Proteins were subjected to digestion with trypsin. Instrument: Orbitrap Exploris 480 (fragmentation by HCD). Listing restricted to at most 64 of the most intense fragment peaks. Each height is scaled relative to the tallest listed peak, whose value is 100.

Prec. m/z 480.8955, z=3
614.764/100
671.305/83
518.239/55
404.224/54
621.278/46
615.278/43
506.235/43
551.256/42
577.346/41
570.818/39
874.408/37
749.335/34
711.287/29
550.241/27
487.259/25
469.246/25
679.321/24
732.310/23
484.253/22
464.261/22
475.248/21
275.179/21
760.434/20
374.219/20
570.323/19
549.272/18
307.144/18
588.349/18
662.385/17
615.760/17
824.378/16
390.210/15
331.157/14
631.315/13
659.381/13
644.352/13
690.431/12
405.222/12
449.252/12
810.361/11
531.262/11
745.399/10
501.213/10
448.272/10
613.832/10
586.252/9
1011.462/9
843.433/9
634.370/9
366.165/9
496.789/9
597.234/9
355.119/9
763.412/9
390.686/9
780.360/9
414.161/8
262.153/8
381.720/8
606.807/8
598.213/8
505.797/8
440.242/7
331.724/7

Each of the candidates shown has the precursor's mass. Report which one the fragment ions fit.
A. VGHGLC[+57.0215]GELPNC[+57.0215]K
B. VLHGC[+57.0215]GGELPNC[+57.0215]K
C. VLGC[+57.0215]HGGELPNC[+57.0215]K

The peptide is VLGC[+57.0215]HGGELPNC[+57.0215]K (C).

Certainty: 0.99
Ion assignments: y2 = 307.144, int GC[+57.0215]H = 355.119, y4-NH3 = 501.213, y9^2 = 506.235, y4 = 518.239, y10^2 = 586.252, y11^2 = 614.764, y12^2 = 671.305, b8 = 810.361, y8 = 874.408, y9 = 1011.462
Another precursor seems to contribute: VVHQIIQAC[+57.0215]QSR (3+), giving y2 = 262.153, y3 = 390.210, b4 = 464.261, y4 = 550.241, b5 = 577.346, y5 = 621.278, b6 = 690.431, y6 = 749.335